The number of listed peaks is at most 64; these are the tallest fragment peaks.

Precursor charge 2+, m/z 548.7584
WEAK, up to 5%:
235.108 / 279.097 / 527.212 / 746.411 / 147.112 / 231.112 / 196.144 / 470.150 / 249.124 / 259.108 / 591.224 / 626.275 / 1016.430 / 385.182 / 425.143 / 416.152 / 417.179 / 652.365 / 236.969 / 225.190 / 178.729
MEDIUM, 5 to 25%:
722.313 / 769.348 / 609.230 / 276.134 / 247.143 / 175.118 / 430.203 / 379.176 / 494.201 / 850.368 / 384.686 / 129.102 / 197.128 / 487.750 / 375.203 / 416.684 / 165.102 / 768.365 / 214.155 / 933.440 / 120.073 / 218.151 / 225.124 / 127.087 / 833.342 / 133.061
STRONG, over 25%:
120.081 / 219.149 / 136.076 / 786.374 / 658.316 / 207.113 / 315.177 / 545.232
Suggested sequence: VFQIDDGM(ox)R [0.99]
Formula: C46H73N13O16S; Mass error: +0.3 ppm; Explained intensity: 64%; From protein: ubiquitinyl hydrolase 1 (PTSG_11701, F2TZU7); Species: Salpingoeca rosetta; Precursor neutral mass: 1095.502 Da
Matched peaks: 120.08 F immonium; 219.15 a2; 786.37 y7-CH4SO; 658.32 y6-CH4SO; 315.18 y3-CH4SO; 545.23 y5-CH4SO; 722.31 y6; 609.23 y5; 276.13 int FQ; 247.14 b2; 175.12 y1; 430.20 y4-CH4SO; 379.18 y3; 494.20 y4; 850.37 y7; 375.20 b3; 416.68 y7-H2O^2; 933.44 y8-CH4SO; 833.34 y7-NH3; 591.22 y5-H2O; 417.18 y7-NH3^2

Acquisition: Cleaved with trypsin.